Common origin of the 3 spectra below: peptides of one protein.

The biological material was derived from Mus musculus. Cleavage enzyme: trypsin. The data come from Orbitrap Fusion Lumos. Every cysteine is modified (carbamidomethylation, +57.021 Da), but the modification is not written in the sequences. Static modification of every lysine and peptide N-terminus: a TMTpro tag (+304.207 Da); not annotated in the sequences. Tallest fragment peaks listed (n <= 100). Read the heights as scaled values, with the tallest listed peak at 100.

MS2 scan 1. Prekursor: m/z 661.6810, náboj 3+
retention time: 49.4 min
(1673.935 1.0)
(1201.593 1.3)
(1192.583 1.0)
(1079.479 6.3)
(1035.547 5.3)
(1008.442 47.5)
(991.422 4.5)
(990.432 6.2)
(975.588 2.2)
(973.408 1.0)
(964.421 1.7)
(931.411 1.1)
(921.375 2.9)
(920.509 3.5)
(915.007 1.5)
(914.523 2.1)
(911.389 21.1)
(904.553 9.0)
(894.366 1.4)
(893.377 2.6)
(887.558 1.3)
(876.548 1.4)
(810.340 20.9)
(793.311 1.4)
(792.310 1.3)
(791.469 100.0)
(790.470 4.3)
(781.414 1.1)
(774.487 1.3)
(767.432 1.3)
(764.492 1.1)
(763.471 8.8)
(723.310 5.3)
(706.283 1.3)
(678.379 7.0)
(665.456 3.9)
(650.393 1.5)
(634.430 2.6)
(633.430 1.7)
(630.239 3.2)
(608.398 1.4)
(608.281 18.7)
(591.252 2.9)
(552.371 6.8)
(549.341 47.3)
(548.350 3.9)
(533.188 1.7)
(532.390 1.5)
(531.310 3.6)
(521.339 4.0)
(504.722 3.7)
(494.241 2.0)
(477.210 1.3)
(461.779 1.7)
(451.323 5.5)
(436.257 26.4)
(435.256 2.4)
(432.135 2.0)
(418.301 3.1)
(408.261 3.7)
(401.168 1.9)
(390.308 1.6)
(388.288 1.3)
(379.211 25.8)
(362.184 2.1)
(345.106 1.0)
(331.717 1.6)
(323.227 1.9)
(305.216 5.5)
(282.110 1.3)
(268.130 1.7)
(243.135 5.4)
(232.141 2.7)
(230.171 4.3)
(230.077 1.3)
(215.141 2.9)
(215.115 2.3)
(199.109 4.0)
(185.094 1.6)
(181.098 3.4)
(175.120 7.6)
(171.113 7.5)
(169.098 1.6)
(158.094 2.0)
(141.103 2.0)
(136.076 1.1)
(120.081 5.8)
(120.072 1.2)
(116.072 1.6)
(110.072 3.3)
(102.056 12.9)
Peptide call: MILEIAPTSDNDFGR [very strong, 99%]
Matched peaks: {"y(1)": 175.120, "y(2)": 232.141, "y(3)": 379.211, "y(4)": 494.241, "y(5)": 608.281, "y(6)": 723.310, "y(7)": 810.340, "y(8)": 911.389, "y(9)": 1008.442, "y(9)++": 504.722, "y(10)": 1079.479, "b(1)": 436.257, "b(2)": 549.341, "b(4)": 791.469, "b(5)": 904.553, "b(6)": 975.588, "y(1)-NH3": 158.094, "y(2)-NH3": 215.115, "y(3)-NH3": 362.184, "y(4)-NH3": 477.210, "y(5)-NH3": 591.252, "y(6)-NH3": 706.283, "y(7)-NH3": 793.311, "y(8)-H2O": 893.377, "y(8)-NH3": 894.366, "y(9)-H2O": 990.432, "y(9)-NH3": 991.422, "a(1)": 408.261, "a(3)": 634.430, "a(4)": 763.471, "internal-AP-CO": 141.103, "internal-AP": 169.098, "internal-PT-CO": 171.113, "internal-PT-H2O": 181.098, "internal-PT": 199.109, "internal-LE-CO": 215.141, "internal-DN": 230.077, "internal-LE": 243.135, "internal-DND": 345.106, "internal-PTSD": 401.168, "internal-SDND": 432.135, "internal-PTSDND": 630.239, "immonium E": 102.056, "immonium F": 120.081, "intact tag": 305.216}

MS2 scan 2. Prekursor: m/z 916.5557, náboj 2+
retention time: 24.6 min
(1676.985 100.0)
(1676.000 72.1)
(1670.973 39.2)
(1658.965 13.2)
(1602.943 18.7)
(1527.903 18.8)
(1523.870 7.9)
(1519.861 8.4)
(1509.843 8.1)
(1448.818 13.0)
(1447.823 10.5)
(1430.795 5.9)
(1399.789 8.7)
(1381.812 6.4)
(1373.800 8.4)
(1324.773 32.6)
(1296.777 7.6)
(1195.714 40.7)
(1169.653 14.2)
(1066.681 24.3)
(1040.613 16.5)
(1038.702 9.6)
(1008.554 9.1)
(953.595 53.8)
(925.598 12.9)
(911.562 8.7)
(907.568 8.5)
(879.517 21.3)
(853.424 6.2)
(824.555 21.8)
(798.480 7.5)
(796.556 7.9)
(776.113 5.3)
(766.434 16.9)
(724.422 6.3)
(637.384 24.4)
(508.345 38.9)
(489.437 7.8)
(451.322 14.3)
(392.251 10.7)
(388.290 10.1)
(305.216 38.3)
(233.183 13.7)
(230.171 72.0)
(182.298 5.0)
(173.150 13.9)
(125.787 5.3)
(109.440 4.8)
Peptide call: SKELEEGK [very strong, 99%]
Matched peaks: {"y(1)": 451.322, "y(2)": 508.345, "y(3)": 637.384, "y(4)": 766.434, "y(5)": 879.517, "y(6)": 1008.554, "b(1)": 392.251, "b(2)": 824.555, "b(3)": 953.595, "b(4)": 1066.681, "b(5)": 1195.714, "b(6)": 1324.773, "b(7)": 1381.812, "a(2)": 796.556, "a(3)": 925.598, "a(6)": 1296.777, "prec-H2O++": 907.568, "intact tag": 305.216}

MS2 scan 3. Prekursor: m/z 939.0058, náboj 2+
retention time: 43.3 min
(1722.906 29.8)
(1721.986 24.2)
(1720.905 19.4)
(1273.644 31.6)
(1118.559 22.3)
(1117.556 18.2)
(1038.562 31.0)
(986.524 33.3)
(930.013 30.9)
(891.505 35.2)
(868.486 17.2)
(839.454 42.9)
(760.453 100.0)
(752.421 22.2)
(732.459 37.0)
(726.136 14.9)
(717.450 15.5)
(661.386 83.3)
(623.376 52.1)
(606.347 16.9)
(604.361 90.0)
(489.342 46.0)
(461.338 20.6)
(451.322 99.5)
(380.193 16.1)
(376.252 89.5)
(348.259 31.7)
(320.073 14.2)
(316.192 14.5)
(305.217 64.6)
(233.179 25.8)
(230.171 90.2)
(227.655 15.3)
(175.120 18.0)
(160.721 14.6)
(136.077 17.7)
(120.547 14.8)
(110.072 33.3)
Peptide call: AIDGVMFSEGDK [very strong, 99%]
Matched peaks: {"y(1)": 451.322, "y(3)": 623.376, "y(4)": 752.421, "y(5)": 839.454, "y(6)": 986.524, "y(7)": 1117.556, "y(9)": 1273.644, "b(1)": 376.252, "b(2)": 489.342, "b(3)": 604.361, "b(4)": 661.386, "b(5)": 760.453, "b(6)": 891.505, "b(7)": 1038.562, "y(3)-NH3": 606.347, "a(1)": 348.259, "a(2)": 461.338, "a(5)": 732.459, "prec-H2O++": 930.013, "intact tag": 305.217, "y(7) M+1": 1118.559}

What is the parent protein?
Neural cell adhesion molecule 2 (Ncam2, O35136).

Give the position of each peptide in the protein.
AIDGVMFSEGDK (337-348), MILEIAPTSDNDFGR (458-472), SKELEEGK (750-757).

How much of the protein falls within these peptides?
35 of 837 amino acid residues (4%).